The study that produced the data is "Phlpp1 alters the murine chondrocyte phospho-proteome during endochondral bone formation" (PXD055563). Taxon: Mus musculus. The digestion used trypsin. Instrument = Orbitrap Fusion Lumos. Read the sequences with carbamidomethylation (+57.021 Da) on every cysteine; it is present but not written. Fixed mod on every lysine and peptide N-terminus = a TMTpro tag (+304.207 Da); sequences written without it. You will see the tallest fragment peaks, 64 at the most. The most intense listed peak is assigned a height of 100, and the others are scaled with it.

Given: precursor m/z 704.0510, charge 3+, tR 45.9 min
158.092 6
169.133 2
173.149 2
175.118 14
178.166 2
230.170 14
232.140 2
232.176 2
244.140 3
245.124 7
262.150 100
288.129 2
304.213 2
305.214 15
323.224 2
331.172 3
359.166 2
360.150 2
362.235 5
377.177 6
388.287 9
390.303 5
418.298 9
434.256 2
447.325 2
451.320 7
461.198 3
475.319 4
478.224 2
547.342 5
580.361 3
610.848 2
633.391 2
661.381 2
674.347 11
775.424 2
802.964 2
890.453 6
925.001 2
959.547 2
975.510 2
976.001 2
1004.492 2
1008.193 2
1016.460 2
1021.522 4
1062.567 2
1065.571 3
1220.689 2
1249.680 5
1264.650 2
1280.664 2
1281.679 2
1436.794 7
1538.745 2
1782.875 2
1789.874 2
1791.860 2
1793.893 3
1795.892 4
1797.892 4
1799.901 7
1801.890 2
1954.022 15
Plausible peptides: {"LENNDNKPVTN[Deamidated]SR": "confident"}
PTMs: deamidation on N11
Precursor error: +0.0 ppm
Explained intensity: 61%
Bond coverage: 11 of 12
Order not shown by the fragments: P8-V9
Fragment matches: 158.092: y1-NH3 | 175.118: y1 | 244.140: y2-H2O | 245.124: y2-NH3 | 262.150: y2 | 305.214: cleaved tag | 359.166: y3-H2O | 360.150: y3-NH3 | 377.177: y3 | 390.303: a1 | 418.298: b1 | 461.198: y4-NH3 | 478.224: y4 | 547.342: b2 | 610.848: y8 2+ | 633.391: a3 | 661.381: b3 | 674.347: y6 | 775.424: b4 | 890.453: b5 | 925.001: b11 2+ | 1004.492: b6 | 1220.689: y8 | 1436.794: b7